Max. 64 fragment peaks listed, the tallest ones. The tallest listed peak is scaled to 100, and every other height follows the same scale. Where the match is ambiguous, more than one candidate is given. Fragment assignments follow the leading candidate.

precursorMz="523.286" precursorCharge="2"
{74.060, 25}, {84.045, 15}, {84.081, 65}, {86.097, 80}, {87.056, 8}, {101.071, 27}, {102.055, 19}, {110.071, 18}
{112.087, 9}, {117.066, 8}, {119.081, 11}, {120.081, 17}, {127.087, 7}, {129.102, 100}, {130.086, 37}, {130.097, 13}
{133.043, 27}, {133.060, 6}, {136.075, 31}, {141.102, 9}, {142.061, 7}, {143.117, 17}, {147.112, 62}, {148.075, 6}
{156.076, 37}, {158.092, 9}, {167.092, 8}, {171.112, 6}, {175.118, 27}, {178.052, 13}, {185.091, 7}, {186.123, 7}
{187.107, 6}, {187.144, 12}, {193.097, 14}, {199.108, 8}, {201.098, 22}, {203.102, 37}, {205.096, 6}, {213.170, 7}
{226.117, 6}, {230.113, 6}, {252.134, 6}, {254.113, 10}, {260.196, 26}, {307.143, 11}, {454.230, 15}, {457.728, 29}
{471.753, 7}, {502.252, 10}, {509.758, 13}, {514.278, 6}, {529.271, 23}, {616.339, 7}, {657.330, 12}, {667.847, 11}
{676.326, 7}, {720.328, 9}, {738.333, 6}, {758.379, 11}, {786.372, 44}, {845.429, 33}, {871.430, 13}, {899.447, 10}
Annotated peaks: 84.05 is immonium E-H2O, 84.08 is immonium K-NH3, 86.10 is immonium L/I, 101.07 is immonium Q, 102.06 is immonium E, 112.09 is immonium R-NH3, 129.10 is y(1)-H2O+, 130.09 is y(1)-NH3+, 147.11 is y(1)+, 260.20 is y(2)+, 514.28 is precursor-H2O++, 529.27 is b(5)+, 657.33 is b(6)+, 758.38 is a(7)+, 786.37 is b(7)+
Proposed peptide: DRLGSQELK (toss-up); (cam)-SRLDQELK (long shot); SRLD(cam)QELK (long shot)
Neutral mass: 1044.557 Da

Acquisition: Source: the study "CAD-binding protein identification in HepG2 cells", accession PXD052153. The origin of the sample is Homo sapiens. Protein digestion was performed with trypsin. Peptides were fragmented with HCD and the spectra were recorded on Q Exactive.